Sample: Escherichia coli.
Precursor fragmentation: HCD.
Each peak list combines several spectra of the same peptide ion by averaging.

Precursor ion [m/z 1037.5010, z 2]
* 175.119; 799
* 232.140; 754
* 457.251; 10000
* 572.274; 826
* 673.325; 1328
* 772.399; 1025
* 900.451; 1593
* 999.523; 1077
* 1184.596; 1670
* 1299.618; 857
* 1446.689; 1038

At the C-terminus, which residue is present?
R, arginine.

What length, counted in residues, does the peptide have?
It contains 19 residues.

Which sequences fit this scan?
LTNNGQFDGQVQVTDPQGR
Confidence: 0.99

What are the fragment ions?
{"175.12": "y1", "232.14": "y2", "457.25": "y4", "572.27": "y5", "673.33": "y6", "772.40": "y7", "900.45": "y8", "999.52": "y9", "1184.60": "y11", "1299.62": "y12", "1446.69": "y13"}

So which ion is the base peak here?
Identity of m/z 457.251: y4 - the last 4 residues (PQGR), charge 1+.

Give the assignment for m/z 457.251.
m/z 457.251, ion y4, the last 4 residues (PQGR), charge 1+.